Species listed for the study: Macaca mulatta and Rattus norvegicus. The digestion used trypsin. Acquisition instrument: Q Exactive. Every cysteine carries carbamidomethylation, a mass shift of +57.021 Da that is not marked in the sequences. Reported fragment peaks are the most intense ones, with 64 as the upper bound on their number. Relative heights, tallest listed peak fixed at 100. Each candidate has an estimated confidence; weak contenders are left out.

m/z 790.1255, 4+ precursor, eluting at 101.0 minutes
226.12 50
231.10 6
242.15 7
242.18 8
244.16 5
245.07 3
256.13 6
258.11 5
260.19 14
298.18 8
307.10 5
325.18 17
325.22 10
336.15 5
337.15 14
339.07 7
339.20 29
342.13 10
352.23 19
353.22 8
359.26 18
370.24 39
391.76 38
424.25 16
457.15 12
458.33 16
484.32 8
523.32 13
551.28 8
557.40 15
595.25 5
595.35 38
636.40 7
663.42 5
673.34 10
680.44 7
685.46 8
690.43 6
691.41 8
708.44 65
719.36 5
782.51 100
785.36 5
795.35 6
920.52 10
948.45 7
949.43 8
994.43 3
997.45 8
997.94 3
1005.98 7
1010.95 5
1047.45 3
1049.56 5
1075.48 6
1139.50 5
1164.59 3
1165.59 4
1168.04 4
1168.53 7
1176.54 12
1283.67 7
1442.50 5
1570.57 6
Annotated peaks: y_2 +LK (260.19); y_3 +V (359.26); y_4 +V (458.33); y_5 +V (557.40); y_6 +Q (685.46); y_7 +P (782.51); y_7²⁺ (391.76); y_11 (1283.67); y_17²⁺ (997.45); b_2 +KI (242.18); b_3 +Q (370.24); b_5 +PQ (595.35); b_5²⁺ (298.18); b_6 +L (708.44); b_8 +PD (920.52); b_9 +E (1049.56); b_10 +D (1164.59); y_18-H3PO4²⁺ (1005.98); y_21-H3PO4²⁺ (1176.54); b_3-H2O (352.23); b_3-NH3 (353.22); b_6-H2O (690.43); b_6-NH3 (691.41); b_18-H3PO4²⁺ (1010.95); b_19-H3PO4²⁺ (1075.48); b_20-H3PO4²⁺ (1139.50); a_6 (680.44); internal QP (226.12); internal IQ (242.15); internal DE (245.07); internal EQ (258.11); internal PQV (325.18); internal IQP (339.20); internal PDE (342.13); internal PQVV (424.25); internal PDED (457.15); internal PQVVV (523.32); internal PQLPD (551.28); internal PQVVVL (636.40); b_10 iso1 (1165.59)
Sequences that fit:
- KIQPQLPDEDGNES(ph)DKEDEQPQVVVLK	very high, 99%
Mods: phosphorylation on S14
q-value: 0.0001
Measured neutral mass: 3156.473 Da